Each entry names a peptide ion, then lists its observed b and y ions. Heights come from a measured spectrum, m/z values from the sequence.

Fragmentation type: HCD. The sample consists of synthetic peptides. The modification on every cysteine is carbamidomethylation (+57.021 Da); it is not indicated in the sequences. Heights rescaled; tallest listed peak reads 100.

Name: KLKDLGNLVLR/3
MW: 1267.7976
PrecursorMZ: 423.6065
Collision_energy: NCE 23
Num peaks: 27
175.119 7 y1
194.139 4 y3 2+
242.186 5 b2
250.681 9 y4 2+
288.203 44 y2
299.700 3 b5 2+
307.703 5 y5 2+
328.211 3 b6 2+
336.214 1 y6 2+
370.281 1 b3
385.232 11 b7 2+
387.271 100 y3
392.756 3 y7 2+
441.774 16 b8 2+
485.308 4 b4
491.308 4 b9 2+
500.355 44 y4
514.317 18 y9 2+
570.859 43 y10 2+
598.392 3 b5
614.398 12 y5
655.414 11 b6
671.420 8 y6
769.457 9 b7
784.504 1 y7
882.541 3 b8
899.531 3 y8

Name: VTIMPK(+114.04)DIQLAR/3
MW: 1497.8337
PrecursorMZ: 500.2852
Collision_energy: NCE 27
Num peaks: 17
175.119 2 y1
201.123 12 b2
246.156 2 y2
314.207 2 b3
359.240 4 y3
445.248 1 b4
479.277 1 y7 2+
487.299 8 y4
527.804 100 y8 2+
593.324 33 y9 2+
600.383 4 y5
649.866 5 y10 2+
700.390 3 y11 2+
715.410 5 y6
957.548 1 y7
1054.600 15 y8
1185.641 2 y9

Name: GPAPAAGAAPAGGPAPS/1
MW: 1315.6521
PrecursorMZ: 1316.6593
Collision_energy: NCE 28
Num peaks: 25
203.103 6 y2
226.119 1 b3
323.171 2 b4
371.193 5 y4
394.208 4 b5
428.214 3 y5
465.246 5 b6
485.235 4 y6
522.267 8 b7
593.304 9 b8
653.325 100 y8
664.341 34 b9
724.362 26 y9
761.394 4 b10
795.400 3 y10
832.431 12 b11
852.421 7 y11
889.453 13 b12
923.458 4 y12
946.474 12 b13
1043.527 2 b14
1091.548 16 y14
1114.564 16 b15
1162.585 2 y15
1211.617 2 b16

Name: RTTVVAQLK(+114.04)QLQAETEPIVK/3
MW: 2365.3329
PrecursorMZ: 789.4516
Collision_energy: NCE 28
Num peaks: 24
147.113 25 y1
246.181 18 y2
456.318 57 y4
458.272 20 b4
556.333 13 b9 2+
557.341 65 b5
585.361 13 y5
620.362 15 b10 2+
628.378 39 b6
676.904 27 b11 2+
686.408 23 y6
740.933 21 b12 2+
749.417 19 y12 2+
756.436 68 b7
776.452 13 b13 2+
815.451 36 y7
869.520 100 b8
886.488 88 y8
956.018 16 b16 2+
1014.547 80 y9
1111.658 27 b9
1127.631 67 y10
1239.717 15 b10
1255.689 43 y11

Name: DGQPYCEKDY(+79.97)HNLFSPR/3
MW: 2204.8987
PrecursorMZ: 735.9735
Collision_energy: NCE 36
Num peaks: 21
173.056 69 b2
175.119 24 y1
272.172 50 y2
301.114 27 b3
359.204 64 y3
435.733 15 y7 2+
506.272 89 y4
557.247 38 y8 2+
614.761 5 y9 2+
619.356 69 y5
678.808 37 y10 2+
733.399 100 y6
743.330 15 y11 2+
823.345 62 y12 2+
870.458 38 y7
904.877 55 y13 2+
953.403 92 y14 2+
1093.426 4 b9
1113.488 32 y8
1228.515 39 y9
1356.610 20 y10

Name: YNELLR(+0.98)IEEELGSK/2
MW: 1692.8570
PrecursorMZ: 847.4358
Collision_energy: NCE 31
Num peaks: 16
147.113 4 y1
234.145 5 y2
278.114 75 b2
291.166 28 y3
404.250 16 y4
407.156 83 b3
520.240 44 b4
533.293 14 y5
633.324 15 b5
662.336 20 y6
791.378 54 y7
904.462 100 y8
1061.547 24 y9
1174.631 20 y10
1287.715 12 y11
1416.758 3 y12